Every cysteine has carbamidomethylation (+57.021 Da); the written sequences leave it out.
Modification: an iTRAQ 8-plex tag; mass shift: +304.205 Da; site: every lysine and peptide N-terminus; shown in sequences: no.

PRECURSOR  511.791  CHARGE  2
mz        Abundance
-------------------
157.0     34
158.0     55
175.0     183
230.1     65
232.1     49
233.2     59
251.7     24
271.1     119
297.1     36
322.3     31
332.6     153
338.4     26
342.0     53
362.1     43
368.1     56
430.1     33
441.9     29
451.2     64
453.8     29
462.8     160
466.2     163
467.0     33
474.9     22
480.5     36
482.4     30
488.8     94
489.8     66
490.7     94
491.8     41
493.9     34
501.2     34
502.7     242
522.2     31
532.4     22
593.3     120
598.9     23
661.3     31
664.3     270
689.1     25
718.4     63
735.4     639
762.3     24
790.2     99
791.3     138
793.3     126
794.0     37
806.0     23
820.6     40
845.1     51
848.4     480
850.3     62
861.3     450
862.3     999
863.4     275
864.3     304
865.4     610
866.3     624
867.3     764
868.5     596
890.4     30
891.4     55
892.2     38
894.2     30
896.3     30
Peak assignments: y1-H2O = 157.0, y1-NH3 = 158.0, y1 = 175.0, y2-NH3 = 271.1, b1 = 362.1, y4 = 430.1, y5 = 501.2, p-H2O^2 = 502.7, b2 = 522.2, b3 = 593.3, y6 = 661.3, b4 = 664.3, b5 = 735.4, b6 = 848.4
Candidate sequences:
1. GCAAALR (almost certain)
Modified residues: only the fixed ones
Chemical formula: C35[13C]7H75N14[15N]O12S
Calculated monoisotopic mass: 1021.5646 Da
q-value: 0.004
Source protein: Adenosylhomocysteinase (SAH1, P39954)
Protein positions: 230-236

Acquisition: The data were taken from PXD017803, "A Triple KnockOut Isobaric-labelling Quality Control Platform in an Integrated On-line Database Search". Species: Saccharomyces cerevisiae. Cleaved with trypsin. Method used for fragmentation: CID. Fragment m/z values are accurate only to about 0.5.